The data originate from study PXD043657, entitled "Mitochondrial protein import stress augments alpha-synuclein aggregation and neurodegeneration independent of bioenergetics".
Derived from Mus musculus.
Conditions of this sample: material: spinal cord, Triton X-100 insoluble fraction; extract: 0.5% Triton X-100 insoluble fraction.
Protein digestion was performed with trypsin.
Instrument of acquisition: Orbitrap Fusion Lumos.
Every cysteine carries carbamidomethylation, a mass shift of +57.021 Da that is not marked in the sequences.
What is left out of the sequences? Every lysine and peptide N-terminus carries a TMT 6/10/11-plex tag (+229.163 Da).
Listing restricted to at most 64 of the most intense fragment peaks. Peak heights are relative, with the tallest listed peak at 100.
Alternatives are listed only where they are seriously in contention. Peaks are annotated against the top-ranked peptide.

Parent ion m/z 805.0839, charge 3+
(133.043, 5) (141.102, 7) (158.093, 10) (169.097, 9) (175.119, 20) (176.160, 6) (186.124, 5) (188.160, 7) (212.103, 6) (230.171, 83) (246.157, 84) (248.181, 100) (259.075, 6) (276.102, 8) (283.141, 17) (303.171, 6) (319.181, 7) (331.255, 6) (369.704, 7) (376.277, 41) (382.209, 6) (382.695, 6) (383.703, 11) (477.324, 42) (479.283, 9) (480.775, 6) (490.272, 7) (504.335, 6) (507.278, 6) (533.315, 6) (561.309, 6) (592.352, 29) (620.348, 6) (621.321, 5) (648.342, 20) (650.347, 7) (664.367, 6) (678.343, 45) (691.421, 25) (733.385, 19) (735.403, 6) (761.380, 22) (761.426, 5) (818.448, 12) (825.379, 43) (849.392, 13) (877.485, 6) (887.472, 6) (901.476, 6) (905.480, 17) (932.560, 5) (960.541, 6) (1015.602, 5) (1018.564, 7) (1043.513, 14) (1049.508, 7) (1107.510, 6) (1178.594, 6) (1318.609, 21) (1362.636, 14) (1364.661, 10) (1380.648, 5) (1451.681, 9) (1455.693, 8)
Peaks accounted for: y1 +K at 376.277; y2 +T at 477.324; y3 +D at 592.352; y4 +V at 691.421; y6 +QL at 932.560; b3 +GGY at 507.278; b5 +GG at 621.321; b6 +G at 678.343; b7 +M(ox) at 825.379; b10 +PAN at 1107.510; y7-CH4SO at 1015.602; b7-CH4SO at 761.380; b10-CH4SO at 1043.513; a3 at 479.283; a6 at 650.347; PAN internal at 283.141; PANV internal at 382.209; tag ion at 230.171
Rank 1: GGYGGGM(ox)PANVQM(ox)QLVDTK - 99%
Molecular formula: C97[13C]8H171N25[15N]2O33S2
Monoisotopic mass: 2412.2183 Da
Explained intensity: 42%
Backbone bonds with an ion: 10 of 18
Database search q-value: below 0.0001
Taxon: Mus musculus
Residues whose order the peaks leave open: G1-Y3, P8-N10, V11-M13, Q14-L15